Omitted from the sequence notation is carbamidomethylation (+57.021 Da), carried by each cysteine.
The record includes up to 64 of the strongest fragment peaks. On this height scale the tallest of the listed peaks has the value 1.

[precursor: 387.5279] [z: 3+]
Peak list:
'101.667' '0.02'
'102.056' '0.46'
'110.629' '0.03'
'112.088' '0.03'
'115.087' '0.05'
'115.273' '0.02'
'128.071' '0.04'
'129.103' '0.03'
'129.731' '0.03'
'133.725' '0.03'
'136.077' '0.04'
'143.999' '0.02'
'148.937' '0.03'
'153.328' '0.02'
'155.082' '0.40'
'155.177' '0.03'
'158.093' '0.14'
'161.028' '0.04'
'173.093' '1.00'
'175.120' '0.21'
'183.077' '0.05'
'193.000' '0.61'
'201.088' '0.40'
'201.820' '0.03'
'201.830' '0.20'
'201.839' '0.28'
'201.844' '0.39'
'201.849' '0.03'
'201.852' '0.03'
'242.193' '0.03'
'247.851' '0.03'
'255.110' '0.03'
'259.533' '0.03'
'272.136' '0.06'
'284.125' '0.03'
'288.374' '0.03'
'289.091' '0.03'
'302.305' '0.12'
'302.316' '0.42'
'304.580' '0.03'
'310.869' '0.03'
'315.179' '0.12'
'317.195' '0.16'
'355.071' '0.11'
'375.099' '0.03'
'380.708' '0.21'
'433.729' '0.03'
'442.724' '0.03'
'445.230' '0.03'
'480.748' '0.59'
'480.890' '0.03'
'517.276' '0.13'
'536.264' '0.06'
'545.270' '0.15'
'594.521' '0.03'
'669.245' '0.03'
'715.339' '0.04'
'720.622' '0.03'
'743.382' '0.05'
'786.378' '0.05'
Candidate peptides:
1) AEAESRAEAAR (confident)
Formula: C45H77N17O19 | Calculated monoisotopic mass: 1159.5582 Da | Matched intensity: 52% | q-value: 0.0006 | Protein match: Major vault protein (MVP, Q3SYU9) | Position in protein: 724-734 | Organism: Bos taurus | Order taken from the database: S5-R6
Peak assignments:
| m/z | ion |
|---|---|
| 173.093 | a2 |
| 480.748 | y9(2+) |
| 102.056 | immonium E |
| 201.088 | b2 |
| 175.120 | y1 |
| 380.708 | y7(2+) |
| 317.195 | y3 |
| 545.270 | y10(2+) |
| 158.093 | y1-NH3 |
| 517.276 | y5 |
| 315.179 | int SRA |
| 536.264 | y10-H2O(2+) |
| 743.382 | y7-NH3 |
| 183.077 | b2-H2O |
| 715.339 | b7 |
| 112.088 | immonium R-NH3 |
| 445.230 | y8(2+) |

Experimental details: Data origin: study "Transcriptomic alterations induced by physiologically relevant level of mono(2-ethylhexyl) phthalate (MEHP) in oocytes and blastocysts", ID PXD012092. This one is from Bos taurus. The proteins were cleaved with trypsin. Instrument | Q Exactive.